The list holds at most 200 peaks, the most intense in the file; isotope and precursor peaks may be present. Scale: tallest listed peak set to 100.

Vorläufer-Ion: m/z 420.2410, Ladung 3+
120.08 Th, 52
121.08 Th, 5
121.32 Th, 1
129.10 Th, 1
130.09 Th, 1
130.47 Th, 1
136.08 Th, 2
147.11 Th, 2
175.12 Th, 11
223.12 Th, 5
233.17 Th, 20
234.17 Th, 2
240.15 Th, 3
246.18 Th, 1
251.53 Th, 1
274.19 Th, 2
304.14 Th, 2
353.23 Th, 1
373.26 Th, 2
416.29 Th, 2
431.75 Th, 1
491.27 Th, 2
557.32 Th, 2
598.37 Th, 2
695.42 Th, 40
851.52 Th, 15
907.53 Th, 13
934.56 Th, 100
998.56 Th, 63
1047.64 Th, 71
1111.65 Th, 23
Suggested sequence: FIM[Oxidation]RPPQVVR [99%]
Mass error: -0.3 ppm
Intensity explained: 92%
Cleavages seen: 8 of 9
Measured neutral mass: 1257.701 Da
Stretches of unproven order: P6-Q7
Explained peaks:
- 175.12: y1 +R
- 274.19: y2 +V
- 373.26: y3 +V
- 598.37: y5 +PQ
- 695.42: y6 +P
- 851.52: y7 +R
- 998.56: y8 +M[Oxidation]
- 1111.65: y9 +I
- 934.56: y8-CH4SO
- 491.27: y8-NH3²⁺
- 1047.64: y9-CH4SO
- 233.17: a2
- 304.14: M[Oxidation]R internal
- 120.08: imm F
- 121.08: imm F iso1
- 234.17: a2 iso1

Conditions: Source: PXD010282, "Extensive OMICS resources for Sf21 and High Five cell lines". The study's record names Spodoptera frugiperda and Trichoplusia ni. Experimental condition: strain: High Five; material: cells; extract: tryptic peptides, high pH reversed-phase prefractionated; method: MaxQuant Andromeda peak list, HCD FTMS. Enzyme used for proteolysis: trypsin. Processing: isotope clusters collapsed and converted to charge 1; other peaks left as measured.